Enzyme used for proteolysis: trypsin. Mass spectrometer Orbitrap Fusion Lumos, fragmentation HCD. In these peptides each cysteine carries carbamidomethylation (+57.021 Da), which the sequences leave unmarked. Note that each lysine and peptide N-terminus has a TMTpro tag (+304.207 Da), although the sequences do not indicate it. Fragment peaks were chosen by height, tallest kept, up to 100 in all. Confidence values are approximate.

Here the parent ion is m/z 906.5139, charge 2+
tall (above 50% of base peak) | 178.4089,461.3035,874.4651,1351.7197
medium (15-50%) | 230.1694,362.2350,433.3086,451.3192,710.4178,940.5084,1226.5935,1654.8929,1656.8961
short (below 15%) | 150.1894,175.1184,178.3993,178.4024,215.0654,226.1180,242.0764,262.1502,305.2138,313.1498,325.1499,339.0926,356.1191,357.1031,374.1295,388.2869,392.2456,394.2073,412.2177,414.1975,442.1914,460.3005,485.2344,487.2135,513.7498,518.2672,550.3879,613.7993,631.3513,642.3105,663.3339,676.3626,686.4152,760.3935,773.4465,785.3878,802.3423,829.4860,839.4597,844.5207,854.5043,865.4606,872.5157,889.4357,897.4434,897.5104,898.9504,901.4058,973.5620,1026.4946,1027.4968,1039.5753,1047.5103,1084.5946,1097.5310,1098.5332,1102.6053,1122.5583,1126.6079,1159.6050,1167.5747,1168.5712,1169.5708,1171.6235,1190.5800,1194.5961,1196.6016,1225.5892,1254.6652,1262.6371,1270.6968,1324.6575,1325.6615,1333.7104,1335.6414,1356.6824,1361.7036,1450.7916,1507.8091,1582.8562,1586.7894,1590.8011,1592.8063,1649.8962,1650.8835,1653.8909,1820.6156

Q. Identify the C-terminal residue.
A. Lysine (K).

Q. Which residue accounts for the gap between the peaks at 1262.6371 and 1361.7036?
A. The gap amounts to 99.0665; the matching residue is valine (V) at residue mass 99.0684.

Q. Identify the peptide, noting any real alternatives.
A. GVPQSVTECVK
Posterior probability: 99%

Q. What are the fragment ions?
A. 461.3035 [b2], 1351.7197 [y9], 451.3192 [y1], 433.3086 [a2], 362.2350 [b1], 940.5084 [y5], 710.4178 [y3], 1126.6079 [y7], 839.4597 [y4], 872.5157 [b6], 773.4465 [b5], 686.4152 [b4], 1102.6053 [b8], 550.3879 [y2], 676.3626 [y9^2], 1361.7036 [b10], 1039.5753 [y6], 973.5620 [b7], 1262.6371 [b9], 305.2138 [cleaved tag], 1333.7104 [y9-H2O], 313.1498 [internal-PQS], 854.5043 [b6-H2O], 226.1180 [internal-PQ], 844.5207 [a6], 1084.5946 [b8-H2O], 897.5104 [p-H2O^2], 412.2177 [internal-VPQS], 1254.6652 [y8], 1450.7916 [y10], 642.3105 [internal-PQSVTE]

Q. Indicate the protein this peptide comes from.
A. Poly(rC)-binding protein 1 (PCBP1, Q15365), residues 150 to 160.